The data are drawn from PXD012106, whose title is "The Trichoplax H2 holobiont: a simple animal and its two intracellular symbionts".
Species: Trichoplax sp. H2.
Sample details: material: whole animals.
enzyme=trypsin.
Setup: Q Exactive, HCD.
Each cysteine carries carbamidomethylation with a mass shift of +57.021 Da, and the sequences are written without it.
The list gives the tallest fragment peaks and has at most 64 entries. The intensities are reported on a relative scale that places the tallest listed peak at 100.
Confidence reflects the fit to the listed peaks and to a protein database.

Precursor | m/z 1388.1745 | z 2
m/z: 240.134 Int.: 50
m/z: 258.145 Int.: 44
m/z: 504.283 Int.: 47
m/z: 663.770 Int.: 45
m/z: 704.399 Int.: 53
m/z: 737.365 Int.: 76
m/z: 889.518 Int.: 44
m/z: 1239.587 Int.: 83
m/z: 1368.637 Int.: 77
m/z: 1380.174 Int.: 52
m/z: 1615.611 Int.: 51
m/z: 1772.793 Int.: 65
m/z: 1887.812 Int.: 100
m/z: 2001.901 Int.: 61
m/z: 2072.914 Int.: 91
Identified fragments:
240.134 b2-H2O
258.145 b2
704.399 b6
737.365 y7
1239.587 y12
1368.637 y13
1772.793 y16
1887.812 y17
Candidates, best first:
  EKLAYVALDFEQEMQTAASSSSLEK: 90%
Mods: none
Error: +0.9 ppm
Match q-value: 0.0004
Residues whose order the peaks leave open: E1-K2, L3-V6, A7-L8, F10-Q12, M14-A18, S19-K25